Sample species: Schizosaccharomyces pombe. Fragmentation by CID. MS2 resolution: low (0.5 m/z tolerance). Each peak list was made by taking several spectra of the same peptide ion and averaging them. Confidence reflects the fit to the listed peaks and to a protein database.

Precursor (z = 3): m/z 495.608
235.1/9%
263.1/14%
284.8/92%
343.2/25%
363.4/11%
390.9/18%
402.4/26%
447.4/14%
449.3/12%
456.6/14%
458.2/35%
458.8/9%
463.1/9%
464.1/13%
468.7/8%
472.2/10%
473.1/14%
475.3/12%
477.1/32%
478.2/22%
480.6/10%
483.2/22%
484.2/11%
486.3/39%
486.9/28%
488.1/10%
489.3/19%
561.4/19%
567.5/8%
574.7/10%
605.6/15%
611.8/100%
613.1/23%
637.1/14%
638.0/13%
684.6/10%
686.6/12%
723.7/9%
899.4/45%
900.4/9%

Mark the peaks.
a2 at 235.1, b2 at 263.1, y5^2+ at 284.8, y3 at 343.2, y7^2+ at 390.9, y8^2+ at 447.4, b4-H2O at 475.3, y10^2+ at 561.4, y11^2+ at 611.8

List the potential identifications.
VYTEVLPDPKPAR
Confidence in the match: 99%

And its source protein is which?
Protein mmf1, mitochondrial (mmf1, O43003), residues 125 to 137.

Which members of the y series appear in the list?
y3, y5, y7, y8, y10 and y11.

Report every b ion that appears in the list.
b2.

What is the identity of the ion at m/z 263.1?
Assignment for m/z 263.1: b2, i.e. the first 2 residues (VY), charge 1+.